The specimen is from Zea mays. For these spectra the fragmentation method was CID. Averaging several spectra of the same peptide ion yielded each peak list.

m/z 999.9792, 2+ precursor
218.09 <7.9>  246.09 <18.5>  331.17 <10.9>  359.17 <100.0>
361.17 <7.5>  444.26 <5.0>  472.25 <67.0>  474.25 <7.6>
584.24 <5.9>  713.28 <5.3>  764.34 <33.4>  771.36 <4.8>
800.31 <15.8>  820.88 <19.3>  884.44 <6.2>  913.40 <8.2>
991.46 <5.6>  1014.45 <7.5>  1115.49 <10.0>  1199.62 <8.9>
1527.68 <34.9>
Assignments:
  584.24 y4+
  713.28 y5+ +E
  800.31 y6+ +S
  913.40 y7+ +L
  1014.45 y8+ +T
  1115.49 y9+ +T
  1527.68 y13+
  764.34 y13++
  820.88 y14++ +I
  246.09 b2+ +NM
  359.17 b3+ +I
  472.25 b4+ +I
  771.36 b7+ +PDS
  884.44 b8+ +L
  1199.62 b11+ +TTL
  218.09 a2+
  331.17 a3+
  444.26 a4+
  991.46 p-NH3++
Candidates: {"NMIIPDSLTTLSEYMDR": "almost certain"}
Modifications: none
Calculated mass: 1997.9438 Da
Matched intensity: 96%
Bond coverage: 10 of 16
Order not fixed by the main ion series: N1-M2, P5-S7, Y14-R17